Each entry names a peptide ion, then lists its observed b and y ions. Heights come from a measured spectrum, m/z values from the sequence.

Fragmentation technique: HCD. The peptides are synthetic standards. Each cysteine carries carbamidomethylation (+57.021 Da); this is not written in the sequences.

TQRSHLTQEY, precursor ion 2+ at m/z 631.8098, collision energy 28
m=541.273 h=100 [b9²⁺], m=723.390 h=47 [b6], m=476.752 h=45 [b8²⁺], m=610.306 h=26 [b5], m=824.437 h=24 [b7]
m=230.114 h=17 [b2], m=412.722 h=14 [b7²⁺], m=952.496 h=14 [b8], m=540.230 h=11 [y4], m=182.081 h=10 [y1]
m=439.182 h=9 [y3], m=362.198 h=8 [b6²⁺], m=311.124 h=6 [y2], m=386.215 h=6 [b3], m=473.247 h=5 [b4]
m=1033.506 h=5 [y8], m=305.656 h=3 [b5²⁺], m=653.314 h=3 [y5], m=790.373 h=3 [y6], m=877.405 h=3 [y7]
m=581.286 h=2 [y9²⁺], m=1081.538 h=2 [b9]

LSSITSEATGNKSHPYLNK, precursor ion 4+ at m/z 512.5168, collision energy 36
m=634.356 h=100 [y5], m=201.123 h=71 [b2], m=261.156 h=55 [y2], m=823.910 h=48 [y15²⁺], m=665.349 h=47 [y12²⁺]
m=773.386 h=39 [y14²⁺], m=629.831 h=37 [y11²⁺], m=147.113 h=30 [y1], m=729.870 h=25 [y13²⁺], m=374.240 h=24 [y3]
m=858.447 h=24 [y7], m=1157.606 h=21 [y10], m=317.682 h=20 [y5²⁺], m=579.307 h=19 [y10²⁺], m=537.303 h=18 [y4]
m=771.415 h=17 [y6], m=986.542 h=13 [y8], m=1258.654 h=8 [y11], m=288.155 h=6 [b3], m=515.927 h=5 [y14³⁺]
m=549.609 h=5 [y15³⁺], m=595.307 h=5 [b12²⁺], m=131.081 h=4 [y2²⁺]

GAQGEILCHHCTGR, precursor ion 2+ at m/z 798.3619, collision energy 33
m=927.367 h=100 [y7], m=1040.451 h=96 [y8], m=630.278 h=81 [y5], m=767.337 h=70 [y6], m=493.219 h=56 [y4]
m=1339.599 h=46 [y11], m=670.303 h=45 [y11²⁺], m=1153.535 h=45 [y9], m=577.271 h=36 [y9²⁺], m=734.333 h=27 [y12²⁺]
m=443.188 h=26 [b5], m=333.188 h=24 [y3], m=556.273 h=21 [b6], m=769.851 h=17 [y13²⁺], m=966.446 h=17 [b9]
m=520.729 h=16 [y8²⁺], m=129.066 h=14 [b2], m=232.140 h=14 [y2], m=257.124 h=14 [b3], m=314.146 h=13 [b4]
m=1103.505 h=13 [b10], m=464.187 h=11 [y7²⁺], m=641.793 h=11 [y10²⁺], m=1282.578 h=11 [y10], m=175.119 h=10 [y1]
m=669.357 h=10 [b7], m=1263.536 h=6 [b11], m=829.387 h=5 [b8], m=1421.605 h=3 [b13]

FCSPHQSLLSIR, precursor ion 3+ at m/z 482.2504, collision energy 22
m=569.322 h=100 [y10²⁺], m=649.338 h=87 [y11²⁺], m=477.280 h=82 [y8²⁺], m=308.106 h=36 [b2], m=525.806 h=28 [y9²⁺]
m=488.319 h=20 [y4], m=688.435 h=19 [y6], m=379.158 h=14 [b6²⁺], m=375.235 h=12 [y3], m=816.494 h=10 [y7]
m=629.250 h=8 [b5], m=422.674 h=7 [b7²⁺], m=601.403 h=7 [y5], m=175.119 h=5 [y1], m=315.129 h=5 [b5²⁺]
m=408.751 h=5 [y7²⁺], m=635.816 h=4 [b11²⁺], m=395.138 h=3 [b3], m=479.216 h=3 [b8²⁺], m=244.663 h=2 [y4²⁺]
m=288.203 h=2 [y2], m=535.758 h=2 [b9²⁺], m=953.553 h=2 [y8], m=957.425 h=2 [b8], m=1050.605 h=2 [y9]

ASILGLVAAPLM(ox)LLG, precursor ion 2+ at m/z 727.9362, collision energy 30
m=659.380 h=100 [y6], m=555.350 h=63 [b6], m=796.493 h=55 [b9], m=189.123 h=52 [y2], m=272.160 h=45 [b3]
m=730.417 h=42 [y7], m=442.266 h=38 [b5], m=654.419 h=35 [b7], m=1153.665 h=30 [b12], m=385.245 h=25 [b4]
m=725.456 h=25 [b8], m=1006.630 h=16 [b11], m=302.207 h=15 [y3], m=449.243 h=14 [y4], m=900.522 h=9 [y9]
m=1266.749 h=9 [b13], m=801.454 h=8 [y8]